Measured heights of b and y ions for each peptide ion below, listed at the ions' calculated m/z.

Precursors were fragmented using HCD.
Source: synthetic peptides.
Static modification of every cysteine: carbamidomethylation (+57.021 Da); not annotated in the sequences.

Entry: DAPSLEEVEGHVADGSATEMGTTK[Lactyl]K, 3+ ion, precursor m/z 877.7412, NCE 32
* 1467.700(1) <y14>
* 1449.649(1) <b14>
* 1368.631(18) <y13>
* 1297.594(31) <y12>
* 1263.585(3) <b12>
* 1223.076(8) <y23++>
* 1182.567(30) <y11>
* 1164.517(2) <b11>
* 1131.034(9) <y21++>
* 1125.546(7) <y10>
* 1074.492(33) <y20++>
* 1038.514(7) <y9>
* 1009.970(13) <y19++>
* 967.477(20) <y8>
* 945.449(4) <y18++>
* 895.915(3) <y17++>
* 866.429(14) <y7>
* 841.394(6) <b8>
* 831.394(5) <y16++>
* 797.355(5) <b16++>
* 737.386(34) <y6>
* 725.328(1) <b14++>
* 649.301(11) <y12++>
* 606.346(23) <y5>
* 549.324(8) <y4>
* 484.242(14) <y8++>
* 484.240(14) <b5>
* 448.277(11) <y3>
* 369.197(3) <y6++>
* 347.229(26) <y2>
* 303.676(1) <y5++>
* 275.166(2) <y4++>
* 187.071(27) <b2>
* 147.113(100) <y1>

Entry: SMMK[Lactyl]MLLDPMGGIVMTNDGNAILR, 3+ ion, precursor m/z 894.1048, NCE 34
* 1430.742(14) <y14>
* 1373.721(7) <y13>
* 1364.608(16) <b12>
* 1203.615(71) <y11>
* 1104.547(98) <y10>
* 1022.472(15) <b8>
* 973.506(100) <y9>
* 907.445(8) <b7>
* 872.458(46) <y8>
* 794.361(24) <b6>
* 788.884(9) <b14++>
* 758.416(25) <y7>
* 681.277(15) <b5>
* 643.389(80) <y6>
* 586.367(13) <y5>
* 550.236(25) <b4>
* 472.324(11) <y4>
* 401.287(14) <y3>
* 350.120(10) <b3>
* 288.203(22) <y2>
* 219.080(16) <b2>
* 175.119(37) <y1>

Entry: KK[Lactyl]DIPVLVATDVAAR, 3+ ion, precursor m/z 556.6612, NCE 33
* 1036.640(1) <b9>
* 1014.594(2) <y10>
* 965.603(6) <b8>
* 915.526(16) <y9>
* 866.535(72) <b7>
* 802.442(53) <y8>
* 753.451(100) <b6>
* 703.373(96) <y7>
* 654.382(2) <b5>
* 632.336(66) <y6>
* 557.329(56) <b4>
* 531.289(33) <y5>
* 483.305(3) <b8++>
* 458.267(1) <y9++>
* 444.245(4) <b3>
* 433.771(9) <b7++>
* 416.262(44) <y4>
* 377.229(5) <b6++>
* 329.218(4) <b2>
* 327.695(22) <b5++>
* 317.193(13) <y3>
* 316.672(2) <y6++>
* 246.156(5) <y2>
* 175.119(21) <y1>

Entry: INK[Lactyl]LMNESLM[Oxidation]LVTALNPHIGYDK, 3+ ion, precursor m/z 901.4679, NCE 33
* 1587.820(6) <y14>
* 1440.785(17) <y13>
* 1375.696(3) <b11>
* 1327.700(35) <y12>
* 1262.612(7) <b10>
* 1228.632(81) <y11>
* 1139.600(2) <b20++>
* 1127.584(28) <y10>
* 1115.577(5) <b9>
* 1081.535(4) <y19++>
* 1056.547(28) <y9>
* 1002.492(6) <b8>
* 943.463(24) <y8>
* 915.460(7) <b7>
* 894.472(3) <y16++>
* 829.420(70) <y7>
* 732.367(21) <y6>
* 688.352(3) <b11++>
* 672.375(7) <b5>
* 631.810(8) <b10++>
* 614.820(4) <y11++>
* 595.309(18) <y5>
* 564.296(3) <y10++>
* 541.334(13) <b4>
* 501.750(3) <b8++>
* 482.225(35) <y4>
* 472.235(2) <y8++>
* 458.234(4) <b7++>
* 428.250(100) <b3>
* 425.203(3) <y3>
* 415.214(3) <y7++>
* 262.140(7) <y2>
* 228.134(14) <b2>
* 147.113(10) <y1>

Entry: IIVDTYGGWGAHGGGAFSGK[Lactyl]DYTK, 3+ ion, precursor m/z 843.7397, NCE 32
* 1824.830(1) <y18>
* 1767.808(1) <y17>
* 1710.787(1) <y16>
* 1524.708(7) <y15>
* 1467.686(3) <y14>
* 1396.649(10) <y13>
* 1384.664(1) <b14>
* 1327.643(1) <b13>
* 1259.590(23) <y12>
* 1208.564(1) <y23++>
* 1202.569(10) <y11>
* 1192.053(1) <b23++>
* 1152.022(43) <y22++>
* 1145.547(5) <y10>
* 1102.488(27) <y21++>
* 1088.526(4) <y9>
* 1044.974(23) <y20++>
* 1017.489(8) <y8>
* 1002.484(1) <b20++>
* 994.450(16) <y19++>
* 912.919(36) <y18++>
* 884.408(9) <y17++>
* 870.420(11) <y7>
* 855.897(13) <y16++>
* 783.388(11) <y6>
* 762.857(2) <y15++>
* 734.347(6) <y14++>
* 726.367(2) <y5>
* 721.347(2) <b15++>
* 698.828(9) <y13++>
* 542.318(2) <b5>
* 526.251(12) <y4>
* 509.248(7) <y8++>
* 441.271(8) <b4>
* 411.224(23) <y3>
* 392.198(1) <y6++>
* 326.244(7) <b3>
* 248.160(14) <y2>
* 227.175(100) <b2>
* 147.113(22) <y1>

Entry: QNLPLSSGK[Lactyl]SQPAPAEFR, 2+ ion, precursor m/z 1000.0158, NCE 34
* 1756.923(5) <y16>
* 1643.839(88) <y15>
* 1548.802(3) <b15>
* 1546.786(11) <y14>
* 1433.702(44) <y13>
* 1346.670(36) <y12>
* 1259.638(33) <y11>
* 1212.622(2) <b11>
* 1202.616(10) <y10>
* 1002.500(47) <y9>
* 915.468(18) <y8>
* 878.965(3) <y16++>
* 839.426(4) <b16++>
* 822.423(11) <y15++>
* 787.410(100) <y7>
* 690.357(12) <y6>
* 653.362(2) <b6>
* 619.320(58) <y5>
* 566.330(3) <b5>
* 522.267(3) <y4>
* 453.246(2) <b4>
* 451.230(7) <y3>
* 356.193(37) <b3>
* 322.187(35) <y2>
* 243.109(76) <b2>
* 175.119(20) <y1>

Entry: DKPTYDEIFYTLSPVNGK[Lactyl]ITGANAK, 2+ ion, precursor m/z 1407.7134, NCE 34
* 1852.980(22) <y17>
* 1705.912(22) <y16>
* 1542.849(40) <y15>
* 1441.801(30) <y14>
* 1373.626(17) <b11>
* 1328.717(61) <y13>
* 1241.685(100) <y12>
* 1109.515(18) <b9>
* 1045.564(20) <y10>
* 962.447(24) <b8>
* 931.521(30) <y9>
* 874.499(12) <y8>
* 849.362(25) <b7>
* 720.320(39) <b6>
* 674.383(43) <y7>
* 605.293(10) <b5>
* 561.299(88) <y6>
* 460.251(41) <y5>
* 403.230(10) <y4>
* 332.193(33) <y3>
* 218.150(18) <y2>
* 147.113(11) <y1>

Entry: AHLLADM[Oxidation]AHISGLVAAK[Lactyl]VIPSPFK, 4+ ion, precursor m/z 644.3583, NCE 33
* 1587.831(5) <b16>
* 1346.688(5) <b13>
* 1089.551(6) <b10>
* 1058.625(8) <y9>
* 987.587(6) <y8>
* 894.477(10) <b17++>
* 794.419(24) <b16++>
* 787.471(41) <y7>
* 758.901(41) <b15++>
* 723.382(45) <b14++>
* 688.403(48) <y6>
* 673.848(40) <b13++>
* 617.306(28) <b12++>
* 588.795(5) <b11++>
* 575.319(100) <y5>
* 545.279(4) <b10++>
* 506.309(8) <b5>
* 494.297(4) <y8++>
* 488.737(5) <b9++>
* 478.266(18) <y4>
* 435.271(8) <b4>
* 391.234(55) <y3>
* 322.187(29) <b3>
* 294.181(6) <y2>
* 288.163(5) <y5++>
* 209.103(42) <b2>
* 147.113(12) <y1>

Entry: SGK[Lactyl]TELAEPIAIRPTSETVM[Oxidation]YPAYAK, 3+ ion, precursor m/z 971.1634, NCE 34
* 1473.693(6) <y13>
* 1284.157(30) <y23++>
* 1233.633(17) <y22++>
* 1169.605(33) <b11>
* 1169.112(24) <y21++>
* 1112.570(45) <y20++>
* 1077.051(21) <y19++>
* 1012.530(59) <y18++>
* 907.461(4) <y16++>
* 888.431(3) <b8>
* 859.402(8) <y7>
* 759.388(5) <b7>
* 712.366(15) <y6>
* 688.351(7) <b6>
* 575.267(13) <b5>
* 549.303(77) <y5>
* 452.250(4) <y4>
* 446.225(14) <b4>
* 381.213(26) <y3>
* 345.177(100) <b3>
* 218.150(24) <y2>
* 147.113(18) <y1>
* 145.061(3) <b2>

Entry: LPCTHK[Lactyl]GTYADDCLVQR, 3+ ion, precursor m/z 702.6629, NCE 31
* 1316.594(2) <b11>
* 1297.584(3) <y11>
* 1201.567(27) <b10>
* 1139.515(1) <y9>
* 1130.530(2) <b9>
* 948.422(2) <y15++>
* 902.406(5) <b15++>
* 866.419(3) <b7>
* 796.329(1) <b13++>
* 790.388(2) <y6>
* 658.801(1) <b11++>
* 649.296(4) <y11++>
* 601.287(1) <b10++>
* 565.769(3) <b9++>
* 515.330(13) <y4>
* 488.729(1) <y8++>
* 402.246(11) <y3>
* 303.178(17) <y2>
* 211.144(23) <b2>
* 201.627(1) <y3++>
* 175.119(100) <y1>

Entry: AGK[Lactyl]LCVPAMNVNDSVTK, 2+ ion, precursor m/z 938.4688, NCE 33
* 1274.641(12) <y12>
* 1175.573(100) <y11>
* 1007.483(6) <y9>
* 876.442(6) <y8>
* 762.399(3) <y7>
* 663.331(10) <y6>
* 588.290(6) <y11++>
* 442.266(6) <b4>
* 329.182(56) <b3>
* 147.113(6) <y1>

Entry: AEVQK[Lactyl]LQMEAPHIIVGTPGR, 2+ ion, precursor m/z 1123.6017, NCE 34
* 1618.873(44) <y15>
* 1505.789(52) <y14>
* 1377.731(46) <y13>
* 1246.690(48) <y12>
* 1117.648(62) <y11>
* 1046.611(100) <y10>
* 812.499(12) <y8>
* 741.414(19) <b6>
* 699.415(40) <y7>
* 628.330(36) <b5>
* 586.331(30) <y6>
* 487.262(57) <y5>
* 428.214(17) <b4>
* 329.193(33) <y3>
* 300.155(34) <b3>
* 201.087(43) <b2>
* 175.119(87) <y1>